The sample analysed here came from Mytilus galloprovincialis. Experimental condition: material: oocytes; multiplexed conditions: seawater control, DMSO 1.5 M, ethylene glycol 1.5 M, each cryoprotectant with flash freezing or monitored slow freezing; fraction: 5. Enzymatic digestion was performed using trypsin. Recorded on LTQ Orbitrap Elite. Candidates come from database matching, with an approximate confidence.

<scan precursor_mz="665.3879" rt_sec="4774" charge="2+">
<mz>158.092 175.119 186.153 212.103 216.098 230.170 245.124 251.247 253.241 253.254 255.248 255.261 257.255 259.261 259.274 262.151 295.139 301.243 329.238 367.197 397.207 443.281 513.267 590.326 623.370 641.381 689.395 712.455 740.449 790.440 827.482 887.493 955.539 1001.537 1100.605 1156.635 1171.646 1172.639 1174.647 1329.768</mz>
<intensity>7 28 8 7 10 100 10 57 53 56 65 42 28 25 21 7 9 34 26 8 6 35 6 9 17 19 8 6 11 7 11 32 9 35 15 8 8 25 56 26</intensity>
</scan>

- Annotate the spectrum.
  y1	175.12
y2	262.15
y5	590.33
y6	689.40
y7	790.44
y8	887.49
y9	1001.54
b1	329.24
b2	443.28
b4	641.38
b5	740.45
b6	827.48
b7	955.54
y1-NH3	158.09
y2-NH3	245.12
b4-H2O	623.37
a1	301.24
a5	712.46
prec	1329.77
internal PTVSQ	513.27
whole tag	230.17

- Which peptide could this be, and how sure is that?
  (tmt)-VNPTVSQISR
Certainty: 99%

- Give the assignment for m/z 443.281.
  m/z 443.281, ion b2, the first 2 residues (VN), charge 1+.